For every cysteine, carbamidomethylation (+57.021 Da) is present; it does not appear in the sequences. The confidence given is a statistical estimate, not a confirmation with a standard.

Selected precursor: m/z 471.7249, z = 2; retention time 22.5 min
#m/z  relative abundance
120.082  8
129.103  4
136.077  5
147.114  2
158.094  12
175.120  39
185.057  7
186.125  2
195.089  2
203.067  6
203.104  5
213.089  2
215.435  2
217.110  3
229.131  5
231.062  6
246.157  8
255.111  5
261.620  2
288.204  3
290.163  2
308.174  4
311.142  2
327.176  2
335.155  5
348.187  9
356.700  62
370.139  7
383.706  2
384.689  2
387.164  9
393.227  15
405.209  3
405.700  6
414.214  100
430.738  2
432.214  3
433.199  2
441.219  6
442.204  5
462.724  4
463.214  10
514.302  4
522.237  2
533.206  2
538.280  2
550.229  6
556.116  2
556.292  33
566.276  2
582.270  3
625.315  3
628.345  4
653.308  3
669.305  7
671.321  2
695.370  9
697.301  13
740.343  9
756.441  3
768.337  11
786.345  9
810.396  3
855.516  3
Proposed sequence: DDRYFAR, 0.99
Calculated monoisotopic mass: 941.4355 Da
Precursor mass error: -0.3 ppm
Bonds covered: 6 of 6
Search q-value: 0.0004
Precursor neutral mass: 941.435 Da
Assigned peaks:
175.120 → y(1)
246.157 → y(2)
393.227 → y(3)
556.292 → y(4)
356.700 → y(5)++
414.214 → y(6)++
231.062 → b(2)
387.164 → b(3)
550.229 → b(4)
697.301 → b(5)
768.337 → b(6)
158.094 → y(1)-NH3
229.131 → y(2)-NH3
538.280 → y(4)-H2O
695.370 → y(5)-NH3
348.187 → y(5)-NH3++
810.396 → y(6)-NH3
405.209 → y(6)-H2O++
405.700 → y(6)-NH3++
370.139 → b(3)-NH3
533.206 → b(4)-NH3
203.067 → a(2)
522.237 → a(4)
669.305 → a(5)
740.343 → a(6)
462.724 → p-H2O++
463.214 → p-NH3++
311.142 → YF internal
582.270 → DRYF internal
120.082 → F immonium
136.077 → Y immonium

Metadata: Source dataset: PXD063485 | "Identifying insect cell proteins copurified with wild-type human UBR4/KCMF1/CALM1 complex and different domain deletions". Sample source (organism): Trichoplusia ni. The sample: strain: High Five cells; material: purified recombinant human UBR4/KCMF1/CALM1 complex with copurified insect proteins; extract: HisTrap affinity and size-exclusion purification. Proteins were subjected to digestion with trypsin. Peptides were fragmented with HCD and the spectra were recorded on Orbitrap Exploris 480.